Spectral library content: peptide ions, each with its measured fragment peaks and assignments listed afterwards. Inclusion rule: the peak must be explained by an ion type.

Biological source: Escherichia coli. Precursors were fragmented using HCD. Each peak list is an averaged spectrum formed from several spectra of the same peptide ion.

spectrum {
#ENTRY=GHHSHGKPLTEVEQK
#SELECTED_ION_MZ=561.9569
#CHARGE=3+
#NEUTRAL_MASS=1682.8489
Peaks
<p m="167.093" h="269"/> = a2
<p m="183.149" h="280"/> = PL-CO internal
<p m="186.124" h="179"/> = GK internal
<p m="195.088" h="999"/> = b2
<p m="211.144" h="152"/> = PL internal
<p m="231.097" h="54"/> = TE internal
<p m="257.161" h="165"/> = y2-H2O
<p m="258.144" h="283"/> = y2-NH3
<p m="275.171" h="214"/> = y2
<p m="282.119" h="40"/> = SHG internal
<p m="294.181" h="33"/> = PLT-H2O internal
<p m="312.191" h="55"/> = PLT internal
<p m="314.136" h="449"/> = b3-H2O
<p m="323.182" h="184"/> = HGK internal
<p m="330.166" h="41"/> = TEV internal
<p m="332.146" h="122"/> = b3
<p m="357.172" h="45"/> = VEQ internal
<p m="371.181" h="374"/> = b7^2+
<p m="386.203" h="118"/> = y3-H2O
<p m="401.168" h="44"/> = b4-H2O
<p m="404.214" h="90"/> = y3
<p m="410.214" h="115"/> = SHGK internal
<p m="419.178" h="126"/> = b4
<p m="419.707" h="53"/> = b8^2+
<p m="441.236" h="104"/> = PLTE internal
<p m="463.253" h="145"/> = y8-H2O^2+
<p m="472.259" h="480"/> = y8^2+
<p m="476.249" h="108"/> = b9^2+
<p m="497.262" h="76"/> = y13^3+
<p m="503.282" h="179"/> = y4
<p m="526.772" h="38"/> = b10^2+
<p m="528.242" h="71"/> = a5
<p m="538.225" h="86"/> = b5-H2O
<p m="540.304" h="86"/> = PLTEV internal
<p m="542.949" h="33"/> = y14^3+
<p m="543.285" h="46"/> = y14^3+ M+1
<p m="555.954" h="80"/> = p-H2O^3+
<p m="556.233" h="85"/> = b5
<p m="582.289" h="48"/> = b11-H2O^2+
<p m="591.294" h="108"/> = b11^2+
<p m="595.247" h="49"/> = b6-H2O
<p m="613.258" h="129"/> = b6
<p m="631.822" h="35"/> = b12-H2O^2+
<p m="632.324" h="155"/> = y5
<p m="633.342" h="158"/> = y11^2+
<p m="640.829" h="98"/> = b12^2+
<p m="669.345" h="110"/> = PLTEVE internal
<p m="676.862" h="197"/> = y12^2+
<p m="696.345" h="59"/> = b13-H2O^2+
<p m="705.349" h="147"/> = b13^2+
<p m="723.344" h="46"/> = b7-H2O
<p m="733.372" h="629"/> = y6
<p m="736.387" h="117"/> = y13-H2O^2+
<p m="741.353" h="340"/> = b7
<p m="745.391" h="426"/> = y13^2+
<p m="769.378" h="43"/> = b14^2+
<p m="846.458" h="238"/> = y7
<p m="925.498" h="63"/> = y8-H2O
<p m="926.489" h="70"/> = y8-NH3
<p m="943.508" h="921"/> = y8
<p m="1128.626" h="93"/> = y10
<p m="1265.686" h="48"/> = y11
}
Estimated probability: 0.99

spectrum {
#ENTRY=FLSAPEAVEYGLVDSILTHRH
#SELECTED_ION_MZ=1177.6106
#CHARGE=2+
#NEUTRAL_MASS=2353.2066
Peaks
<p m="227.104" h="178"/> = PE internal
<p m="233.166" h="290"/> = a2
<p m="261.161" h="324"/> = b2
<p m="312.180" h="226"/> = y2
<p m="330.184" h="339"/> = b3-H2O
<p m="348.194" h="270"/> = b3
<p m="369.218" h="98"/> = LSAP internal
<p m="385.178" h="43"/> = SAPE internal
<p m="397.211" h="234"/> = PEAV internal
<p m="401.221" h="235"/> = b4-H2O
<p m="419.232" h="72"/> = b4
<p m="449.240" h="270"/> = y3
<p m="526.250" h="187"/> = PEAVE internal
<p m="550.288" h="354"/> = y4
<p m="645.331" h="55"/> = b6
<p m="663.373" h="326"/> = y5
<p m="689.318" h="96"/> = PEAVEY internal
<p m="716.366" h="84"/> = b7
<p m="770.408" h="61"/> = y13^2+
<p m="776.458" h="78"/> = y6
<p m="797.425" h="83"/> = b8-H2O
<p m="815.437" h="94"/> = b8
<p m="855.456" h="139"/> = y15^2+
<p m="863.490" h="726"/> = y7
<p m="926.477" h="69"/> = b9-H2O
<p m="944.484" h="75"/> = b9
<p m="959.507" h="152"/> = y17-H2O^2+
<p m="968.507" h="999"/> = y17^2+
<p m="978.518" h="409"/> = y8
<p m="1004.024" h="232"/> = y18^2+
<p m="1047.541" h="271"/> = y19^2+
<p m="1077.587" h="350"/> = y9
<p m="1100.086" h="123"/> = b20^2+
<p m="1190.673" h="166"/> = y10
<p m="1247.695" h="747"/> = y11
<p m="1410.759" h="670"/> = y12
<p m="1521.796" h="106"/> = y13-H2O
<p m="1539.805" h="816"/> = y13
<p m="1638.872" h="411"/> = y14
<p m="1709.908" h="226"/> = y15
<p m="1838.957" h="106"/> = y16
<p m="1936.023" h="742"/> = y17
<p m="2094.086" h="78"/> = y19
}
Estimated probability: 0.99